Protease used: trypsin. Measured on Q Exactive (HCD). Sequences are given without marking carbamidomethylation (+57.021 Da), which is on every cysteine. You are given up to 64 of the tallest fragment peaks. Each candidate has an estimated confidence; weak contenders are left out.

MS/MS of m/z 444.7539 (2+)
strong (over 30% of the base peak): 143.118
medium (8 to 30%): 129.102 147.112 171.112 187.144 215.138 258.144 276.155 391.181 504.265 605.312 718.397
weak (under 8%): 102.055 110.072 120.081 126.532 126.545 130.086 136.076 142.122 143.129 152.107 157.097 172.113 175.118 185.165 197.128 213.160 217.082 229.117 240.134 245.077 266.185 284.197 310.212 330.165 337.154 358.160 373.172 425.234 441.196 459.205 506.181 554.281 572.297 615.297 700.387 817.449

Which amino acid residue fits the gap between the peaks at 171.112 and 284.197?
Measured gap 113.085 versus residue mass 113.084: a match to leucine or isoleucine (L/I).

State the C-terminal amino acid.
Lysine, symbol K.

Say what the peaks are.
147.112: y1
276.155: y2
391.181: y3
504.265: y4
605.312: y5
718.397: y6
171.112: b2
284.197: b3
129.102: y1-H2O
130.086: y1-NH3
258.144: y2-H2O
373.172: y3-H2O
700.387: y6-H2O
266.185: b3-H2O
143.118: a2
185.165: internal VL-CO
187.144: internal LT-CO
197.128: internal LT-H2O
213.160: internal VL
215.138: internal LT
217.082: internal DE-CO
229.117: internal ID
245.077: internal DE
330.165: internal TID
358.160: internal IDE
459.205: internal TIDE
102.055: imm(E)
172.113: b2 isotope

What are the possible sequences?
AVLTIDEK, 99%

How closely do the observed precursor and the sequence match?
The deviation from the calculated m/z of 444.7555 is -3.5 ppm.

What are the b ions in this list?
b2 and b3.

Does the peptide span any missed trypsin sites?
The peptide contains none.

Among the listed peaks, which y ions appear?
y1, y2, y3, y4, y5 and y6.